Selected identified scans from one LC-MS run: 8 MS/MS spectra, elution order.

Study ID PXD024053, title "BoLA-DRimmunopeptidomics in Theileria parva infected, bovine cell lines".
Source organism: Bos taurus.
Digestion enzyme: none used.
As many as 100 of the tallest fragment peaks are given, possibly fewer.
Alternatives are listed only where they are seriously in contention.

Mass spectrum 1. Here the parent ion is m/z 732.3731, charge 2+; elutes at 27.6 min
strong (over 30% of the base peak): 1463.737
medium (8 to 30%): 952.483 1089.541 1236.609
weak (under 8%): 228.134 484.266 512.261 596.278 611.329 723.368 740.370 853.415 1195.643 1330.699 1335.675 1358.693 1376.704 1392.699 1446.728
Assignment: AGVFHVEKNGRYS
Assignment confidence: 99%
Interpreted peaks: 1463.737 parent+ | 1089.541 y9+ | 1236.609 y10+ | 952.483 y8+ | 853.415 y7+ | 512.261 b5+ | 611.329 b6+ | 723.368 parent-H2O++ | 484.266 a5+ | 1358.693 b12+ | 1392.699 y12+ | 1335.675 y11+ | 596.278 y5+ | 228.134 b3+ | 740.370 b7+ | 1330.699 a12+

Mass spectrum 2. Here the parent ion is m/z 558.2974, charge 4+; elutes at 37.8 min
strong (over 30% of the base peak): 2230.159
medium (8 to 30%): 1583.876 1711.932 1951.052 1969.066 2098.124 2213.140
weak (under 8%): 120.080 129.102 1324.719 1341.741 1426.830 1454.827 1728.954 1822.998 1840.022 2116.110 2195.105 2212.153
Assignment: GARRASWRIISSIEQKEEN
Assignment confidence: 90%
Interpreted peaks: 2230.159 parent+ | 2098.124 b18+ | 1711.932 b15+ | 1969.066 b17+ | 1583.876 b14+ | 1951.052 b17-H2O+ | 1840.022 b16+ | 1324.719 b12-NH3+ | 1426.830 a13+ | 1454.827 b13+ | 1822.998 b16-NH3+ | 1341.741 b12+

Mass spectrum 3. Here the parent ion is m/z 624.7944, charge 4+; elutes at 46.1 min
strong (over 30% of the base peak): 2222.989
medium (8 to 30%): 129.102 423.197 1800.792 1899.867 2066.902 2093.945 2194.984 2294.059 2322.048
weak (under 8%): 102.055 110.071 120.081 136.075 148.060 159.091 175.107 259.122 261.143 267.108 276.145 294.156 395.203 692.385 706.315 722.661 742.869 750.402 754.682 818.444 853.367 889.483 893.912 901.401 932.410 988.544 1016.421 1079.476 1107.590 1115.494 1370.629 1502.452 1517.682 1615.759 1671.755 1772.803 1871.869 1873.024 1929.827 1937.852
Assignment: GVHEPGEPEFKYIGNMHGNEVVG
Assignment confidence: 90%
Interpreted peaks: 2222.989 b20+ | 2322.048 b21+ | 2194.984 a20+ | 2294.059 a21+ | 129.102 a2+ | 2093.945 b19+ | 423.197 b4+ | 120.081 F immonium | 175.107 y2+ | 110.071 H immonium | 136.075 Y immonium | 706.315 b7+ | 294.156 b3+ | 932.410 b9+ | 1079.476 b10+ | 1370.629 b12+ | 267.108 HE internal | 102.055 E immonium | 395.203 a4+ | 276.145 b3-H2O+

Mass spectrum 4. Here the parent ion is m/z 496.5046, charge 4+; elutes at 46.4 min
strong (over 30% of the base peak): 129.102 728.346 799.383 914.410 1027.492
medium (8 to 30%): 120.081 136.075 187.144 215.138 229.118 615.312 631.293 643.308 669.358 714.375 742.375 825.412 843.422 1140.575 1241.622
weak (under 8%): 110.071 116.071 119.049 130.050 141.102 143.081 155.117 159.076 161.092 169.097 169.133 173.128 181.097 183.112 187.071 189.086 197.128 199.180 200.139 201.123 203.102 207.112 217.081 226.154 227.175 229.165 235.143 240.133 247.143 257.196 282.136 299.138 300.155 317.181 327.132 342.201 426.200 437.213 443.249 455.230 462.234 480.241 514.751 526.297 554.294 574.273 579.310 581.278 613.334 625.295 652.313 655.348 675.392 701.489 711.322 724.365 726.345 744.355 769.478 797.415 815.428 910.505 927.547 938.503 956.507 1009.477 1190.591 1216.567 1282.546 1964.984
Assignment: TSKYYVTIIDAPGHRDF
Assignment confidence: 99%
Interpreted peaks: 728.346 y6+ | 1027.492 y9+ | 914.410 y8+ | 799.383 y7+ | 136.075 Y immonium | 187.144 TI-CO internal | 643.308 b5+ | 631.293 y5+ | 615.312 a5+ | 1241.622 y11+ | 1140.575 y10+ | 843.422 b7+ | 714.375 a6+ | 120.081 F immonium | 229.118 ID internal | 825.412 b7-H2O+ | 742.375 b6+ | 215.138 TI internal | 574.273 y4+ | 199.180 II-CO internal | 201.123 VT internal | 480.241 b4+ | 1009.477 y9-H2O+ | 462.234 b4-H2O+ | 300.155 b3-NH3+ | 625.295 b5-H2O+ | 342.201 IID internal | 724.365 b6-H2O+ | 437.213 y3+ | 327.132 YY internal | 189.086 b2+ | 161.092 a2+ | 110.071 H immonium | 141.102 AP-CO internal | 317.181 b3+ | 227.175 II internal | 159.076 DA-CO internal | 443.249 TIID internal | 169.097 AP internal | 815.428 a7+ | 183.112 VT-H2O internal | 554.294 KYYV internal | 299.138 YY-CO internal | 426.200 YYV internal | 711.322 y6-NH3+ | 956.507 b8+ | 197.128 TI-H2O internal | 455.230 KYY internal | 938.503 b8-H2O+ | 526.297 b9-H2O++ | 187.071 DA internal | 173.128 VT-CO internal

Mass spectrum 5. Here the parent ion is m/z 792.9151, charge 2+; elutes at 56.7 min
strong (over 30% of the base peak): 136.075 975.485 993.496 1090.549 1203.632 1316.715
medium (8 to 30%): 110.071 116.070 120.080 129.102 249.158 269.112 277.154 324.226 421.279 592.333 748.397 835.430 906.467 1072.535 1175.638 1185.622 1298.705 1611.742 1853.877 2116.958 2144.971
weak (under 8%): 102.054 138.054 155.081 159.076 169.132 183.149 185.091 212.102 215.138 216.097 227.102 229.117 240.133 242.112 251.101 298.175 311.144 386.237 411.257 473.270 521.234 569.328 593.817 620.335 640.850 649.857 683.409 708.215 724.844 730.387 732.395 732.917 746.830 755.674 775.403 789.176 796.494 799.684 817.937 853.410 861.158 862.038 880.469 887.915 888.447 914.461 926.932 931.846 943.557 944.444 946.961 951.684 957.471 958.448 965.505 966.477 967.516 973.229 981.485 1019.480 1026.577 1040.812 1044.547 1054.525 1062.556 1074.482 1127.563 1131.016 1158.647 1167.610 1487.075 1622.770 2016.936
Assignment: GTTNFKVSASPLLYS
Assignment confidence: 99%
Interpreted peaks: 1203.632 b12+ | 136.075 Y immonium | 1316.715 b13+ | 993.496 b10+ | 975.485 b10-H2O+ | 1090.549 b11+ | 269.112 y2+ | 1072.535 b11-H2O+ | 1175.638 a12+ | 120.080 F immonium | 748.397 b7+ | 249.158 LY-CO internal | 906.467 b9+ | 1298.705 b13-H2O+ | 277.154 LY internal | 592.333 y5+ | 1185.622 b12-H2O+ | 324.226 PLL internal | 835.430 b8+ | 521.234 b5+ | 1062.556 a11+ | 251.101 y2-H2O+ | 730.387 b7-H2O+ | 159.076 b2+ | 298.175 SPL internal | 411.257 SPLL internal | 242.112 b3-H2O+ | 732.395 y7-H2O+ | 965.505 a10+ | 216.097 TN internal | 185.091 SP internal | 649.857 b13-H2O++ | 386.237 KVSA internal | 888.447 b9-H2O+

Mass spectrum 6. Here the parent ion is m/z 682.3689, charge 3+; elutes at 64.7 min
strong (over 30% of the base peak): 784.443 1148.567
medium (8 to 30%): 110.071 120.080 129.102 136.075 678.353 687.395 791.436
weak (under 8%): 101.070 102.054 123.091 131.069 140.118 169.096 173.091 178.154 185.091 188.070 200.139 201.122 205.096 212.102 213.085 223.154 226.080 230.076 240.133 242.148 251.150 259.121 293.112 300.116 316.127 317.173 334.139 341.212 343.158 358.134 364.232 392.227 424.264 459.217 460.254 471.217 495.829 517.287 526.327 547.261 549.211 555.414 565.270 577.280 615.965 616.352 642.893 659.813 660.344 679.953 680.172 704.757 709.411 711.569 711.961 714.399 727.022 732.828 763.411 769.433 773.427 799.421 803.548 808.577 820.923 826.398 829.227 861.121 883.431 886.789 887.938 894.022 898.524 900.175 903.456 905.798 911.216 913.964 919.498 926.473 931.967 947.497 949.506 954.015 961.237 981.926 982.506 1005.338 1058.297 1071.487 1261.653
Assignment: EANHLLLQNDLPAVRWVG
Assignment confidence: 99%
Interpreted peaks: 784.443 y7+ | 1148.567 b10+ | 791.436 b7+ | 687.395 y6+ | 678.353 b6+ | 110.071 H immonium | 565.270 b5+ | 660.344 b6-H2O+ | 919.498 b8+ | 773.427 b7-H2O+ | 1261.653 b11+ | 471.217 LQND internal | 616.352 y5+ | 358.134 QND internal | 101.070 Q immonium | 949.506 y17-H2O++ | 460.254 b8++ | 364.232 HLL internal | 424.264 PAVR internal | 709.411 PAVRWV internal | 517.287 y4+ | 547.261 b5-H2O+ | 173.091 a2+ | 230.076 ND internal | 102.054 a1+ | 251.150 HL internal | 223.154 HL-CO internal | 169.096 PA internal | 242.148 LQ internal | 343.158 NDL internal

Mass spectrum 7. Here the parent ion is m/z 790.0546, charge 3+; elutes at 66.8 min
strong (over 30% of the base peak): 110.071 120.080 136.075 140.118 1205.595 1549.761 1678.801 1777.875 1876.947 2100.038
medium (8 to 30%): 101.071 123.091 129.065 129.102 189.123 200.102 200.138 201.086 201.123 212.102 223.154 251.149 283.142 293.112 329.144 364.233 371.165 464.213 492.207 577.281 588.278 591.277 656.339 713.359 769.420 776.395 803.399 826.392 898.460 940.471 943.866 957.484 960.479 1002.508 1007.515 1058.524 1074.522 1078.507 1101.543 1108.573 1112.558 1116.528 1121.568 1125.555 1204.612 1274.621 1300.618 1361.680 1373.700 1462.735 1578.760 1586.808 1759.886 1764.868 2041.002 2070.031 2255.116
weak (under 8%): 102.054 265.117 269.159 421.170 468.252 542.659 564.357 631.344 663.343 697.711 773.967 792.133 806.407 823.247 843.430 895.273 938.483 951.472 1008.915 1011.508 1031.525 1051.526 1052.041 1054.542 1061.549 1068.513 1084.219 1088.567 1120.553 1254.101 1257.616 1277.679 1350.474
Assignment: AGAEYVVESTGVFTTMEKAGAHL
Assignment confidence: 99%
Interpreted peaks: 1777.875 y17+ | 120.080 F immonium | 1205.595 y11+ | 110.071 H immonium | 1876.947 y18+ | 1549.761 y15+ | 1678.801 y16+ | 136.075 Y immonium | 1058.524 y10+ | 101.071 a2+ | 957.484 y9+ | 251.149 y2-H2O+ | 200.138 KA internal | 591.277 b6+ | 329.144 b4+ | 293.112 EY internal | 1361.680 y13+ | 129.065 b2+ | 1462.735 y14+ | 200.102 b3+ | 492.207 b5+ | 201.086 AE internal | 464.213 a5+ | 102.054 E immonium | 265.117 EY-CO internal | 269.159 y2+ | 1120.553 y21++ | 421.170 GAEY internal | 1011.508 y19-H2O++ | 468.252 y5+

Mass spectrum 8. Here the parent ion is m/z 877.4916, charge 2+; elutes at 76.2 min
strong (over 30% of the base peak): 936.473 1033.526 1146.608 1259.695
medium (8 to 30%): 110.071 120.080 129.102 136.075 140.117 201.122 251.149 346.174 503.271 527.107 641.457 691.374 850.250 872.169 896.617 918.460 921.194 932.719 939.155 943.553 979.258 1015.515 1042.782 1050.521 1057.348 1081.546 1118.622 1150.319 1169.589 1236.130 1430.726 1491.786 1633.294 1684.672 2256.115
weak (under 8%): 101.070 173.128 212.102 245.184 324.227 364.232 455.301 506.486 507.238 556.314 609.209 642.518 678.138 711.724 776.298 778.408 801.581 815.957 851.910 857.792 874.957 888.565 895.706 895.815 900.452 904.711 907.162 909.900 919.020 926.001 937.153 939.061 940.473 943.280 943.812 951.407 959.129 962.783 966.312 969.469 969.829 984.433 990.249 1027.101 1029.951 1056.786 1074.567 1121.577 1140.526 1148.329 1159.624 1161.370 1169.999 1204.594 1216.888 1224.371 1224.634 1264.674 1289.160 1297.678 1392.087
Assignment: TTNFKVSASPLLYSLI
Assignment confidence: 90%
Interpreted peaks: 1146.608 b11+ | 1259.695 b12+ | 1033.526 b10+ | 936.473 b9+ | 136.075 Y immonium | 120.080 F immonium | 1491.786 b14-H2O+ | 1015.515 b10-H2O+ | 691.374 b6+ | 918.460 b9-H2O+ | 778.408 b7+ | 245.184 y2+ | 324.227 PLL internal